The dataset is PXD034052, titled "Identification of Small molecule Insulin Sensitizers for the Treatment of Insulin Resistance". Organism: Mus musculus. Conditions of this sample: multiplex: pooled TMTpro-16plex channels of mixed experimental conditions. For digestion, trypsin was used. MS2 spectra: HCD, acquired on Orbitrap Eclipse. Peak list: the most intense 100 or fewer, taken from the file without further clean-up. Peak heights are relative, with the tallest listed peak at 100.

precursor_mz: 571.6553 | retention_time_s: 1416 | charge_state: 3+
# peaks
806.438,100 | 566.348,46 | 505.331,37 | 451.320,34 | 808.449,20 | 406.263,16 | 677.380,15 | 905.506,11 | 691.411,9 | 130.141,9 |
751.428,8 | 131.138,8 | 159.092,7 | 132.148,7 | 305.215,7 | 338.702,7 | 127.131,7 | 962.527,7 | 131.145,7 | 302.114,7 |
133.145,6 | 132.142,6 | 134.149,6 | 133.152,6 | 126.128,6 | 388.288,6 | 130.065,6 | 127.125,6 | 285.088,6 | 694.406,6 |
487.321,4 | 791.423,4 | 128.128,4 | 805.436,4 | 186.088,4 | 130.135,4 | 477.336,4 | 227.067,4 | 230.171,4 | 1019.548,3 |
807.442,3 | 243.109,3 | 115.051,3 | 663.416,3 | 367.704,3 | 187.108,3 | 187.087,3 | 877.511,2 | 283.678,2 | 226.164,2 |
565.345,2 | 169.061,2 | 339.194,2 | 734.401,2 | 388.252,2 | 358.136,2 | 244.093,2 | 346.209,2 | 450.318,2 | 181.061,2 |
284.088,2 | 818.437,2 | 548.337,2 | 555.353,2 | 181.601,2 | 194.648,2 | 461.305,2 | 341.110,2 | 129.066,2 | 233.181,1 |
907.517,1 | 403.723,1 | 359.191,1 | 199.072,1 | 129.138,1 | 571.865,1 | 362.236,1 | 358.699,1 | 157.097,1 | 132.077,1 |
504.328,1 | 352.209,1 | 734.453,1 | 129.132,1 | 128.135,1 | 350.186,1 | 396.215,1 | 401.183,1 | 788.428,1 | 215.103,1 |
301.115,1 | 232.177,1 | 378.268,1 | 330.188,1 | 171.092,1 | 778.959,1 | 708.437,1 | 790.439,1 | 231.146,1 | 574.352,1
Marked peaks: 451.320 [y1], 226.164 [y1++], 566.348 [y2], 283.678 [y2++], 694.406 [y3], 751.428 [y4], 808.449 [y5], 907.517 [y6], 406.263 [b1], 505.331 [b2], 691.411 [b3], 806.438 [b4], 905.506 [b5], 962.527 [b6], 1019.548 [b7], 548.337 [y2-H2O], 677.380 [y3-NH3], 338.702 [y3-H2O++], 339.194 [y3-NH3++], 734.401 [y4-NH3], 367.704 [y4-NH3++], 790.439 [y5-H2O], 791.423 [y5-NH3], 396.215 [y5-NH3++], 487.321 [b2-H2O], 788.428 [b4-H2O], 378.268 [a1], 477.336 [a2], 663.416 [a3], 877.511 [a5], 115.051 [int. GG], 157.097 [int. VG], 186.088 [int. GQ], 187.108 [int. DV-CO], 215.103 [int. DV], 243.109 [int. GGQ], 244.093 [int. QD], 301.115 [int. GQD], 302.114 [int. WD], 358.136 [int. GGQD], 401.183 [int. VWD], 159.092 [imm. W], 305.215 [whole tag], 126.128 [reporter ion], 127.125 [reporter ion], 127.131 [reporter ion], 128.128 [reporter ion], 128.135 [reporter ion], 129.132 [reporter ion], 129.138 [reporter ion], 130.135 [reporter ion], 130.141 [reporter ion], 131.138 [reporter ion], 131.145 [reporter ion], 132.142 [reporter ion], 132.148 [reporter ion], 133.145 [reporter ion], 133.152 [reporter ion], 134.149 [reporter ion], 807.442 [b4 isotope]
Candidate: [TMTpro]-TVWDVGGQDK[TMTpro]
ID confidence: 0.99
Molecular formula: C64[13C]14H123N15[15N]4O23; Cleavages seen: 9 of 9; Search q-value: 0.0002; Measured neutral mass: 1711.944 Da; Residues the ladder does not order: none